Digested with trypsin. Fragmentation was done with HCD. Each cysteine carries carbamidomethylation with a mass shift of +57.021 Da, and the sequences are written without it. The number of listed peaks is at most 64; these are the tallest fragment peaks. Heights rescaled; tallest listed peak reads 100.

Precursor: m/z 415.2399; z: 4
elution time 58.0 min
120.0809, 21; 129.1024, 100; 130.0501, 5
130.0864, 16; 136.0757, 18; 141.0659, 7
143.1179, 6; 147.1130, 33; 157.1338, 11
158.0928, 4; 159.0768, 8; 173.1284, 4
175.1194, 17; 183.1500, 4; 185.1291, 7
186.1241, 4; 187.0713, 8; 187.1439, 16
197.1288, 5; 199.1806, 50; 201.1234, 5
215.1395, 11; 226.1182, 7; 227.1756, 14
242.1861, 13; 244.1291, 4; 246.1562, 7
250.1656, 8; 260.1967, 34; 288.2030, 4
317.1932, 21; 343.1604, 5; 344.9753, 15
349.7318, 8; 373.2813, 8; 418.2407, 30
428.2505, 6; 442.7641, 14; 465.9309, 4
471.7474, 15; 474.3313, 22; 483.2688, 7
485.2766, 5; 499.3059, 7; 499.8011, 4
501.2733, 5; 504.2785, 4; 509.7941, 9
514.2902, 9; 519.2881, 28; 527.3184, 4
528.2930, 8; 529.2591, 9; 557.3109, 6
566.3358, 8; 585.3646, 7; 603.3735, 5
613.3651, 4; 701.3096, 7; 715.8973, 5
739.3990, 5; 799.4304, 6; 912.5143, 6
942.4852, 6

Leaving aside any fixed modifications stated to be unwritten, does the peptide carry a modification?
No modifications to list.

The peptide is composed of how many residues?
The peptide is 15 residues long.

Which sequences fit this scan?
LKDAVDKGDLETILK
Reliability: confident

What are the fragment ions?
y1 at 147.1130 | y2 at 260.1967 | y3 at 373.2813 | y3++ at 187.1439 | y4 at 474.3313 | y5 at 603.3735 | b2 at 242.1861 | b4 at 428.2505 | b5 at 527.3184 | b9 at 942.4852 | b9++ at 471.7474 | b10++ at 528.2930 | y1-H2O at 129.1024 | y1-NH3 at 130.0864 | y5-H2O at 585.3646 | y9-H2O++ at 499.8011 | y10-H2O++ at 557.3109 | b10-H2O++ at 519.2881

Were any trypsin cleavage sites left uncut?
Yes: after K2 and K7 (2 in all).

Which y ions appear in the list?
y1, y2, y3, y4 and y5.

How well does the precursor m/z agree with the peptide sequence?
The calculated m/z equals 415.2397; accordingly, the error equals +0.4 ppm.

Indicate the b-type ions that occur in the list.
b2, b4, b5, b9 and b10.